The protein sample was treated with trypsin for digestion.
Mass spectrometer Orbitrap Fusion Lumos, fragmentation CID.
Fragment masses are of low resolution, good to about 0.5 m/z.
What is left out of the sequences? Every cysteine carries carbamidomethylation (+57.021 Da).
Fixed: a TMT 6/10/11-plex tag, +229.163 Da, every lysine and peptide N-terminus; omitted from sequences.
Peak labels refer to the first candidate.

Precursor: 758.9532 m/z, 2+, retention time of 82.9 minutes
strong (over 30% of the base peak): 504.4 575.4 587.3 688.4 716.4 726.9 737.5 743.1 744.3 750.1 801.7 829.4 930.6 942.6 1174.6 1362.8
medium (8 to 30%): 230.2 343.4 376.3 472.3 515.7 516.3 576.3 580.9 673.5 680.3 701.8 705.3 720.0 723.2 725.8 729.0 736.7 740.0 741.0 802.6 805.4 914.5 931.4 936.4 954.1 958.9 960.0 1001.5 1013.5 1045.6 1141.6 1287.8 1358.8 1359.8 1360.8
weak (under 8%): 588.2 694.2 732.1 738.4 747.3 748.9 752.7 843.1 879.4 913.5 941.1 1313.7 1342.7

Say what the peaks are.
376.3 is y1 +K, 504.4 is y2 +Q, 575.4 is y3 +A, 688.4 is y4 +I, 801.7 is y5 +L, 930.6 is y6 +E, 1045.6 is y7 +D, 1174.6 is y8 +E, 343.4 is b1 +L, 472.3 is b2 +E, 587.3 is b3 +D, 716.4 is b4 +E, 829.4 is b5 +L, 942.6 is b6 +I, 1013.5 is b7 +A, 1141.6 is b8 +Q, 913.5 is y6-NH3, 914.5 is a6, 750.1 is p-H2O^2, 576.3 is y3 M+1, 588.2 is b3 M+1, 802.6 is y5 M+1, 931.4 is y6 M+1

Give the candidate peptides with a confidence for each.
{"LEDELIAQK": "almost certain"}

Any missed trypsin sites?
None.

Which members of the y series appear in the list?
y1, y2, y3, y4, y5, y6, y7 and y8.